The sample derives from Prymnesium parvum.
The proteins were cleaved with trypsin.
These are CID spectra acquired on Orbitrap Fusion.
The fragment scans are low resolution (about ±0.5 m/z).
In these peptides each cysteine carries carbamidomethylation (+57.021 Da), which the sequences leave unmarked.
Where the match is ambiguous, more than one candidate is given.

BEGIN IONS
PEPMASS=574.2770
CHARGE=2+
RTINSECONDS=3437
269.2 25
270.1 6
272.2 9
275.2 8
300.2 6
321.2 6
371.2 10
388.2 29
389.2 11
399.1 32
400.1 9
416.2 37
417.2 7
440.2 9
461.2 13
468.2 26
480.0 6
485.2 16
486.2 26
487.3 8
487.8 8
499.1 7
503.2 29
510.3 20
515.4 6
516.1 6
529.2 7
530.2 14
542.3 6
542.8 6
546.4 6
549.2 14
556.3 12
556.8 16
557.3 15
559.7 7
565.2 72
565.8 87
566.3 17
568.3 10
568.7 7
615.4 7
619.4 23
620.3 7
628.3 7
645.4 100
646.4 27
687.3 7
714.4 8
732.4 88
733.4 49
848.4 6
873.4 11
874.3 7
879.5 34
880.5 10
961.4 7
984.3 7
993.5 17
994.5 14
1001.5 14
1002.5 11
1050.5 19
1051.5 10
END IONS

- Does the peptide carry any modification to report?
  The answer is no.

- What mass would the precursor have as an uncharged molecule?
  The m/z less the proton mass (1.00728), all multiplied by 2, is 1146.539 Da.

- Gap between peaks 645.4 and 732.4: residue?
  Gap 87.0: serine (S), residue mass 87.0.

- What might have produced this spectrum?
  PGNFSPSWQK, very high

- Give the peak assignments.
  645.4  y5
732.4  y6
565.2  precursor-H2O^2
733.4  y6 M+1
416.2  b4
879.5  y7
399.1  b4-NH3
388.2  a4
503.2  b5
646.4  y5 M+1
486.2  b5-NH3
269.2  b3
1050.5  y9
993.5  y8
485.2  b5-H2O
530.2  y4-H2O
1001.5  b9
461.2  y3
1002.5  b9 M+1
873.4  b8
1051.5  y9 M+1
880.5  y7 M+1
440.2  y7^2
400.1  b4-NH3 M+1
714.4  y6-H2O
487.3  b5-NH3 M+1
275.2  y2
628.3  y5-NH3
687.3  b7
417.2  b4 M+1
874.3  b8 M+1

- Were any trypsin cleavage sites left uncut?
  No.

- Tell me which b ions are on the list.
  b3, b4, b5, b7, b8 and b9.

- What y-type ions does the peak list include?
  y2, y3, y5, y6, y7, y8 and y9.

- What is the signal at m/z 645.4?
  What appears at m/z 645.4 is y5, namely the last 5 residues (PSWQK), charge 1+.